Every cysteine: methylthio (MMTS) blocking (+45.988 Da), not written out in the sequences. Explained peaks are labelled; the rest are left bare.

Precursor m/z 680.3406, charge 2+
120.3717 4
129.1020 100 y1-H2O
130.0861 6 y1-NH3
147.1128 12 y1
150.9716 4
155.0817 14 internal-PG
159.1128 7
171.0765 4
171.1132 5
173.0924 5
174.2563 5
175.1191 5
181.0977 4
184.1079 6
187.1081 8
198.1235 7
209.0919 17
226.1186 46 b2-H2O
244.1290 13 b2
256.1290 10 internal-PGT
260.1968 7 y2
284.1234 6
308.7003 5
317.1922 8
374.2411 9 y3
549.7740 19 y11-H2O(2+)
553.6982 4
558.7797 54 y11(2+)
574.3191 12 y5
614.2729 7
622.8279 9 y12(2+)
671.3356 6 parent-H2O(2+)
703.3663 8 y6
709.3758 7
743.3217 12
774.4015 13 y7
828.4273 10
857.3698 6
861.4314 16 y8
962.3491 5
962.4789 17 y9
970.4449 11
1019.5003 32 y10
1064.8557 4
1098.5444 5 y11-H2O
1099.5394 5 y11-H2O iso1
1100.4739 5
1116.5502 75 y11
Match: DKPGTSAEAENLK
Estimated confidence: 99%
Modifications: none | Share of listed intensity explained: 74% | Backbone bonds with an ion: 11 of 12 | Measured neutral mass: 1358.667 Da | Cleavage: one end was not made by the enzyme

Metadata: The sample was obtained from Marchantia polymorpha. Digestion protease: trypsin. MS instrument: Orbitrap Exploris 480 | fragmentation: HCD.